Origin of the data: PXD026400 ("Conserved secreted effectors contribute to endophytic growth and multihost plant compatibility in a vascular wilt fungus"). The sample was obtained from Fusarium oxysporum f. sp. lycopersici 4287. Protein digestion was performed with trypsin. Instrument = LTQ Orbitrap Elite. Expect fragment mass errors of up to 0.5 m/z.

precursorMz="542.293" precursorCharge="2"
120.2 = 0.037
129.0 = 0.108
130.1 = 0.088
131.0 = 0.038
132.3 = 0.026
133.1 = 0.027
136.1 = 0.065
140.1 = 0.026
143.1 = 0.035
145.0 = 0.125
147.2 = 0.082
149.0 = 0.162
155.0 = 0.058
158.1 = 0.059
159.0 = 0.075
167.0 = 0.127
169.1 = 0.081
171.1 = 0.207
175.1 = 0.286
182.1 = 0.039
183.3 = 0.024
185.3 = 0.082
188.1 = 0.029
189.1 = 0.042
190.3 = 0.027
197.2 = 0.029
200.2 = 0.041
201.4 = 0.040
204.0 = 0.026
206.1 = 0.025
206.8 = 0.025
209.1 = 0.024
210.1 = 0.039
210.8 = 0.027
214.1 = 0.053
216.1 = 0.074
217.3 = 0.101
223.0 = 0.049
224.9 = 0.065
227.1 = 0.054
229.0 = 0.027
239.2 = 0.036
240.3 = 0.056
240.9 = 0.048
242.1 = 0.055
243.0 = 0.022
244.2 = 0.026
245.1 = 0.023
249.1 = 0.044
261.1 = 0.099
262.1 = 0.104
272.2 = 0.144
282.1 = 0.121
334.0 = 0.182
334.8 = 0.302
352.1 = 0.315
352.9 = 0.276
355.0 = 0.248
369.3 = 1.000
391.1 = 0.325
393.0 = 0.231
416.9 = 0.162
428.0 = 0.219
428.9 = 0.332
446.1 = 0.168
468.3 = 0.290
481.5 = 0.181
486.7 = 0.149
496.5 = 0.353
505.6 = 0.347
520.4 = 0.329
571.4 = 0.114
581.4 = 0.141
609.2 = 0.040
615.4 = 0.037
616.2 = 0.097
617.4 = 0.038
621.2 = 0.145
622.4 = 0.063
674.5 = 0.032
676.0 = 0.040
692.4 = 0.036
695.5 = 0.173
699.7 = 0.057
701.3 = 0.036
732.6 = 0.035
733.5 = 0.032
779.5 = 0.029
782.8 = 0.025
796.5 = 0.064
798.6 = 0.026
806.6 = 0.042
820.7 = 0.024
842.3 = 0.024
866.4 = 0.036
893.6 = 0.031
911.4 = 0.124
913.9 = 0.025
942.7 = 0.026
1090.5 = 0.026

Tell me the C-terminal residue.
Arginine, written R.

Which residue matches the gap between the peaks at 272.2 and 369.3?
The interval measures 97.1 and matches proline (P), residue mass 97.1.

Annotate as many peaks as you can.
* 175.1 = y1 +R
* 272.2 = y2 +P
* 369.3 = y3 +P
* 468.3 = y4 +V
* 581.4 = y5 +L
* 695.5 = y6 +N
* 796.5 = y7 +T
* 911.4 = y8 +D
* 616.2 = b6
* 779.5 = y7-NH3
* 893.6 = y8-H2O
* 155.0 = b2-H2O
* 145.0 = a2

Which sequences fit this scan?
ATDTNLVPPR
Conf.: 0.99

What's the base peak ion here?
The peak at m/z 369.3 belongs to y3, i.e. the last 3 residues (PPR), charge 1+.